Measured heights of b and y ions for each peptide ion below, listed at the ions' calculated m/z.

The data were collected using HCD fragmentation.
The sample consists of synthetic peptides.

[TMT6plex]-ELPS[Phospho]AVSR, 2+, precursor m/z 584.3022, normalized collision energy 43
{175.119, 999} y1
{359.213, 869} b1
{472.297, 639} b2
{262.151, 110} y2
{432.257, 80} y4
{361.219, 30} y3

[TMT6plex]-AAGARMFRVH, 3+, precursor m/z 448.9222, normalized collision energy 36
{156.077, 999} y1
{429.266, 350} b3
{328.706, 210} b5(2+)
{558.315, 200} y4
{689.355, 190} y5
{500.303, 180} b4
{301.207, 120} b1
{467.760, 120} b7(2+)
{372.244, 100} b2
{255.145, 90} y2
{394.226, 70} b6(2+)
{522.780, 60} y9(2+)
{545.811, 60} b8(2+)
{411.246, 40} y3
{279.661, 30} y4(2+)

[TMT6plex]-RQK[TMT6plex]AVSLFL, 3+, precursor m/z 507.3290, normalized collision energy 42
{564.866, 999} b6(2+)
{521.350, 360} b5(2+)
{621.408, 240} b7(2+)
{132.102, 220} y1
{279.170, 210} y2
{471.816, 200} b4(2+)
{386.271, 60} b1
{436.298, 50} b3(2+)
{1128.725, 30} b6
{193.639, 20} b1(2+)
{514.330, 20} b2
{694.943, 20} b8(2+)
{1041.693, 10} b5

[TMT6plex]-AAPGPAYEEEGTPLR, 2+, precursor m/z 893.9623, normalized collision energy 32
{372.244, 999} b2
{1415.680, 719} y13
{301.207, 579} b1
{543.325, 230} y5
{1486.717, 160} y14
{708.344, 150} y13(2+)
{672.367, 130} y6
{175.119, 120} y1
{801.410, 120} y7
{526.319, 110} b4
{1318.627, 110} y12
{385.256, 90} y3
{694.409, 80} b6
{1244.600, 80} b10
{1261.606, 80} y11
{743.862, 70} y14(2+)
{930.453, 70} y8
{986.514, 70} b8
{1093.516, 70} y9
{857.472, 60} b7
{1115.557, 60} b9
{1402.669, 60} b12
{631.307, 50} y11(2+)
{469.297, 40} b3
{1612.806, 40} b14
{1164.553, 30} y10
{1301.621, 30} b11
{486.303, 20} y4
{659.817, 20} y12(2+)

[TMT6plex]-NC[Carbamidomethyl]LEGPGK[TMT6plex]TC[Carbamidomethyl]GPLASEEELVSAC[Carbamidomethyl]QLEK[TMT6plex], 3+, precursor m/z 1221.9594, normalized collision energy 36
{376.276, 999} y1
{1064.561, 929} y7
{1065.540, 579} b16(2+)
{1194.582, 569} b18(2+)
{906.492, 410} y5
{957.503, 400} b14(2+)
{505.318, 390} y2
{618.402, 350} y3
{977.529, 340} y6
{1163.629, 340} y8
{1251.125, 330} b19(2+)
{816.916, 300} b11(2+)
{504.244, 270} b2
{803.392, 270} b5
{344.213, 220} b1
{1300.659, 220} b20(2+)
{921.984, 210} b13(2+)
{1276.713, 210} y9
{617.328, 200} b3
{657.866, 200} b8(2+)
{1001.019, 150} b15(2+)
{865.442, 140} b12(2+)
{1405.756, 130} y10
{1130.061, 110} b17(2+)
{788.405, 100} b10(2+)

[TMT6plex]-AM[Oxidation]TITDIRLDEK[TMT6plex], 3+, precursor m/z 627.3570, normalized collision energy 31
{501.811, 999} y6(2+)
{878.449, 100} b6
{505.318, 40} y2
{376.276, 20} y1
{620.345, 20} y3
{666.390, 20} y9(2+)
{688.376, 20} b10(2+)
{733.429, 20} y4
{301.207, 10} b1

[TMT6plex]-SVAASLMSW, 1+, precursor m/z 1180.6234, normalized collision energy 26
{889.501, 999} b7
{976.534, 699} b8
{758.461, 679} b6
{645.377, 470} b5
{558.345, 320} b4
{487.308, 230} b3
{416.271, 150} b2
{317.202, 50} b1
{292.129, 10} y2
{423.170, 10} y3

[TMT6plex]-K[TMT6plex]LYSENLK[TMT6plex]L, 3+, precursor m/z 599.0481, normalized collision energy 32
{597.350, 999} b6(2+)
{432.291, 802} b3(2+)
{540.329, 763} b5(2+)
{489.360, 539} y2
{653.892, 513} b7(2+)
{350.760, 460} b2(2+)
{716.487, 368} y4
{932.561, 355} y6
{294.218, 276} b1(2+)
{475.807, 276} b4(2+)
{602.444, 263} y3
{845.529, 158} y5
{1095.625, 158} y7
{587.428, 105} b1
{1208.709, 92} y8
{863.576, 53} b3
{1193.693, 53} b6
{1306.777, 53} b7
{700.512, 39} b2
{1079.650, 39} b5

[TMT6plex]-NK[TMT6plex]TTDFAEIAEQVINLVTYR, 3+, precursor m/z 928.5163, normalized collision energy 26
{739.916, 999} b9(2+)
{775.435, 919} b10(2+)
{683.374, 909} b8(2+)
{509.800, 869} b5(2+)
{903.986, 819} b12(2+)
{839.956, 719} b11(2+)
{953.520, 699} b13(2+)
{878.509, 519} y7
{439.230, 460} y3
{765.425, 350} y6
{1105.636, 330} y9
{1010.062, 320} b14(2+)
{1305.716, 320} y11
{977.578, 310} y8
{1123.625, 270} b16(2+)
{1173.159, 250} b17(2+)
{618.853, 200} b7(2+)
{538.298, 180} y4
{1234.679, 180} y10
{1067.083, 130} b15(2+)
{651.382, 120} y5
{583.335, 100} b6(2+)
{1305.215, 80} b19(2+)
{175.119, 60} y1

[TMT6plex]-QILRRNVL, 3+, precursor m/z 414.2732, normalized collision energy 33
{358.229, 999} b1
{471.313, 703} b2
{132.102, 518} y1
{448.803, 185} b5(2+)
{501.314, 185} y4
{442.295, 148} y7(2+)
{370.753, 111} b4(2+)
{231.170, 74} y2
{329.211, 74} y5(2+)
{385.753, 74} y6(2+)
{505.825, 74} b6(2+)
{584.397, 74} b3

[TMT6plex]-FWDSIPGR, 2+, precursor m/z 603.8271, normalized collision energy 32
{529.309, 999} y5
{678.345, 894} b3
{878.461, 421} b5
{765.377, 315} b4
{329.193, 263} y3
{175.119, 210} y1
{377.239, 210} b1
{830.416, 210} y7
{644.336, 105} y6
{1032.535, 105} b7
{563.318, 53} b2